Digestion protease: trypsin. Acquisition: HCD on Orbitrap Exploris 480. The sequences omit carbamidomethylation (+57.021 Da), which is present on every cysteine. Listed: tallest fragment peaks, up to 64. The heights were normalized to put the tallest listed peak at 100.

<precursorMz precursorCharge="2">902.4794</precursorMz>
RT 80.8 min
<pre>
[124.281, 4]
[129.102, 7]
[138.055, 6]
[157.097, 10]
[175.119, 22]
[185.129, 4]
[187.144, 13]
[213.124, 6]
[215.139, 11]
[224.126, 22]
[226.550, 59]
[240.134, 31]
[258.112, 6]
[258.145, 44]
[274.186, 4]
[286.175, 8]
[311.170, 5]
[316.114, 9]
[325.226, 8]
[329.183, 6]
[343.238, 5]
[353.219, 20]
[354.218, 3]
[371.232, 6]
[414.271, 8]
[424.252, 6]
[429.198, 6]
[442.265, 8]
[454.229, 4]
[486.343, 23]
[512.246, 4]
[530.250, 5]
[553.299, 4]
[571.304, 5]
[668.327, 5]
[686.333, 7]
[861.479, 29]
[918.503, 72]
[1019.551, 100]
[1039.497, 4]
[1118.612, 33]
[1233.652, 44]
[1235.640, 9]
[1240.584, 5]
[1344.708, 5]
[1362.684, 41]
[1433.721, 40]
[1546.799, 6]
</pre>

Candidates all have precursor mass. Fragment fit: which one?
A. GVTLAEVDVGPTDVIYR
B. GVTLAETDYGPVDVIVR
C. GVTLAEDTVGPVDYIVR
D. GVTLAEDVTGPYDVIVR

Choose D, GVTLAEDVTGPYDVIVR.

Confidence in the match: firm
Marked peaks:
m/z 175.119: y1
m/z 274.186: y2
m/z 486.343: y4
m/z 861.479: y7
m/z 918.503: y8
m/z 1019.551: y9
m/z 1118.612: y10
m/z 1233.652: y11
m/z 1362.684: y12
m/z 1433.721: y13
m/z 1546.799: y14
m/z 157.097: b2
m/z 258.145: b3
m/z 371.232: b4
m/z 442.265: b5
m/z 571.304: b6
m/z 686.333: b7
m/z 240.134: b3-H2O
m/z 353.219: b4-H2O
m/z 424.252: b5-H2O
m/z 553.299: b6-H2O
m/z 668.327: b7-H2O
m/z 129.102: a2
m/z 414.271: a5
m/z 185.129: int. LA
m/z 187.144: int. TL-CO
m/z 215.139: int. TL
m/z 286.175: int. TLA
m/z 316.114: int. AED
m/z 429.198: int. LAED